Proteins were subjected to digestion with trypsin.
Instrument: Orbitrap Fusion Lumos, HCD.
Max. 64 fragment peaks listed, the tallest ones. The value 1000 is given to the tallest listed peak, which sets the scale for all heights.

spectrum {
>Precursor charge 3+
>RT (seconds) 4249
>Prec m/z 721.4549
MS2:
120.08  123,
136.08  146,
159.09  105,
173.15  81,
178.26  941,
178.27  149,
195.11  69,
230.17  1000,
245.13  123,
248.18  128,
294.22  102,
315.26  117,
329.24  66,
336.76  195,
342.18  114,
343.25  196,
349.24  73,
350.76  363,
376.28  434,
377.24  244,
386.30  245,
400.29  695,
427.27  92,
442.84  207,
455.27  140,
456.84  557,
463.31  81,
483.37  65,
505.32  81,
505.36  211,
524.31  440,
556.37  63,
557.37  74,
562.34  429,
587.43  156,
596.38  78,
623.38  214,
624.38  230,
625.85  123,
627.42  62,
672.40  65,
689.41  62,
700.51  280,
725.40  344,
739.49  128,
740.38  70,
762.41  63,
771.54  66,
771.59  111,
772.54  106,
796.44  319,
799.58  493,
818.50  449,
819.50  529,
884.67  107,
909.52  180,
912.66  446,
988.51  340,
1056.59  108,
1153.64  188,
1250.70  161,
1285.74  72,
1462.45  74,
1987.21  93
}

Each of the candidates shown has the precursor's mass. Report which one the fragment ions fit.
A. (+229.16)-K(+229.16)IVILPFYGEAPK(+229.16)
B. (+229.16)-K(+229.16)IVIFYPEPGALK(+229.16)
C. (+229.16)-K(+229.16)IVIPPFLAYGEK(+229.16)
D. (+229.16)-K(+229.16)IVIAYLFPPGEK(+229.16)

C: (+229.16)-K(+229.16)IVIPPFLAYGEK(+229.16).

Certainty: secure
Interpreted peaks:
* 120.08 = immonium F
* 136.08 = immonium Y
* 195.11 = PP internal
* 230.17 = intact tag
* 245.13 = PF internal
* 294.22 = b1^2+
* 342.18 = PPF internal
* 350.76 = b2^2+
* 376.28 = y1
* 400.29 = b3^2+
* 455.27 = y6^2+
* 456.84 = b4^2+
* 505.32 = y2
* 505.36 = b5^2+
* 562.34 = y3
* 587.43 = b1
* 625.85 = y9^2+
* 627.42 = b7^2+
* 700.51 = b2
* 725.40 = y4
* 771.59 = a3
* 796.44 = y5
* 799.58 = b3
* 884.67 = a4
* 909.52 = y6
* 912.66 = b4
* 1056.59 = y7
* 1153.64 = y8
* 1250.70 = y9